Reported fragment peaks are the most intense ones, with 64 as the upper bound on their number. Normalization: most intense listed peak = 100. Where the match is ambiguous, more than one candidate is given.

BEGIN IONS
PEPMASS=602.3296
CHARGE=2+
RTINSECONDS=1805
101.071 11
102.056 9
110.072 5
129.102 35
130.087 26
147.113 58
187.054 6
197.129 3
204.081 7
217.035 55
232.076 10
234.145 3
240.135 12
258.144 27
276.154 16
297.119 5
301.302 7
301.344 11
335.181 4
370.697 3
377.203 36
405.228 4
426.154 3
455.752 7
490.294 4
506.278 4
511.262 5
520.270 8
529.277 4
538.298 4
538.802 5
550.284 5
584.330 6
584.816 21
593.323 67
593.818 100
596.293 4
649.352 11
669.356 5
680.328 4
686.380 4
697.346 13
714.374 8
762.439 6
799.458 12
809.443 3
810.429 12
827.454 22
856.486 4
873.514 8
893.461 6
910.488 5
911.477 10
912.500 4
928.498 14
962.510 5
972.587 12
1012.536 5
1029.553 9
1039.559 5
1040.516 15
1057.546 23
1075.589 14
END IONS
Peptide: QCVNRIITEK
Assignment confidence: confident, 99%
Modifications: none
Calculated mass: 1202.6441 Da
Error: +0.4 ppm
Matched intensity: 75%
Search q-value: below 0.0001
Precursor neutral mass: 1202.645 Da
Residues the ladder does not order: N4-I6
Peaks accounted for: [(101.071, "a1"), (102.056, "imm E"), (129.102, "y1-H2O"), (130.087, "y1-NH3"), (147.113, "y1"), (204.081, "a2"), (232.076, "b2"), (258.144, "y2-H2O"), (276.154, "y2"), (377.203, "y3"), (405.228, "b7-H2O^2+"), (455.752, "b8-H2O^2+"), (490.294, "y4"), (520.270, "b9-H2O^2+"), (529.277, "b9^2+"), (538.298, "y9^2+"), (538.802, "y9^2+ isotope"), (593.323, "prec-H2O^2+"), (593.818, "prec-NH3^2+"), (686.380, "a6"), (697.346, "b6-NH3"), (714.374, "b6"), (799.458, "a7"), (809.443, "b7-H2O"), (810.429, "b7-NH3"), (827.454, "b7"), (856.486, "y7-NH3"), (873.514, "y7"), (910.488, "b8-H2O"), (911.477, "b8-NH3"), (928.498, "b8"), (972.587, "y8"), (1029.553, "a9"), (1040.516, "b9-NH3"), (1057.546, "b9"), (1075.589, "y9")]

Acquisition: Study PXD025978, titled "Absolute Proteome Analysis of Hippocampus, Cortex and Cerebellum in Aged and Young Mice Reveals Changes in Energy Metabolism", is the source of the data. Source species: Mus musculus. Sample details: strain: C57BL/10J; extract: SDS lysate, MED FASP LysC and trypsin digest. The digestion used trypsin. Instrument and fragmentation method: Q Exactive HF, HCD.